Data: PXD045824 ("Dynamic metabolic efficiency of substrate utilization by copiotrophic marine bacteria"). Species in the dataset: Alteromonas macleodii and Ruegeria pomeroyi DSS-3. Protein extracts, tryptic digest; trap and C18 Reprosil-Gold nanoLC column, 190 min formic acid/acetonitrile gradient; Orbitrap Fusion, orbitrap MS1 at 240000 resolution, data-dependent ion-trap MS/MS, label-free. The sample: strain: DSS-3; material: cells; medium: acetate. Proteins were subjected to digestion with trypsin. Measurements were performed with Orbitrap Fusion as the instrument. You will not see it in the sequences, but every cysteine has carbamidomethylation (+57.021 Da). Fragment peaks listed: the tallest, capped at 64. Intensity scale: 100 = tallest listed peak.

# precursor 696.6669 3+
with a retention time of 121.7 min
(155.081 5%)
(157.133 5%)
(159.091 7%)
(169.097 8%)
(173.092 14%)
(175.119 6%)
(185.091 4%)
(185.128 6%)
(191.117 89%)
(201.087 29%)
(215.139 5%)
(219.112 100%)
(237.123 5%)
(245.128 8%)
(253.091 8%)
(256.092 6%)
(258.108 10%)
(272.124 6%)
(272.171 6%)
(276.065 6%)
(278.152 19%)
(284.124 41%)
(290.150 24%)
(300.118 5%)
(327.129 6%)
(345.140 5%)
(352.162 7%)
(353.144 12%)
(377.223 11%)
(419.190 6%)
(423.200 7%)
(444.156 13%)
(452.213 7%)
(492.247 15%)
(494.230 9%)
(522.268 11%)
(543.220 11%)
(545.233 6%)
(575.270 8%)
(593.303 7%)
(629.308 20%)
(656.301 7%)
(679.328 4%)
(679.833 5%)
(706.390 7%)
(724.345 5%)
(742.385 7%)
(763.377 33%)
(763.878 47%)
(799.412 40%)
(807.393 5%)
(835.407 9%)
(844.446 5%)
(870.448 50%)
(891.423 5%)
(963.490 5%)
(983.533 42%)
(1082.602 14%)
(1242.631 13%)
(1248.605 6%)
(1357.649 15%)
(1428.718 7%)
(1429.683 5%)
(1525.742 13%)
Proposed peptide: FAAEGSPADCVLAGLHDVMK (almost certain, 99%)
Intensity explained: 83%
Bonds covered: 15 of 19
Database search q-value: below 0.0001
Protein match: 5'-nucleotidase SurE (surE, Q5LQ08)
Species: Ruegeria pomeroyi
Observed mass: 2086.979 Da
Order not fixed by the main ion series: F1-A2, G5-S6, P7-A8, M19-K20
Labelled peaks: 278.152 (y_2), 377.223 (y_3), 492.247 (y_4), 629.308 (y_5), 742.385 (y_6), 799.412 (y_7), 870.448 (y_8), 983.533 (y_9), 1082.602 (y_10), 1242.631 (y_11), 1357.649 (y_12), 679.328 (y_12²⁺), 1525.742 (y_14), 763.377 (y_14²⁺), 835.407 (y_16²⁺), 219.112 (b_2), 290.150 (b_3), 419.190 (b_4), 891.423 (y_17-NH3²⁺), 545.233 (b_6-H2O), 191.117 (a_2), 157.133 (LA-CO internal), 169.097 (PA internal), 173.092 (AE-CO internal), 185.091 (SP internal), 185.128 (LA internal), 201.087 (AE internal), 253.091 (HD internal), 258.108 (AEG internal), 272.124 (AAE internal), 276.065 (DC internal), 284.124 (PAD internal), 345.140 (AEGS internal), 352.162 (HDV internal), 423.200 (GLHD internal), 444.156 (PADC internal), 543.220 (PADCV internal), 656.301 (PADCVL internal), 679.833 (y_12²⁺ iso1), 763.878 (y_14²⁺ iso1)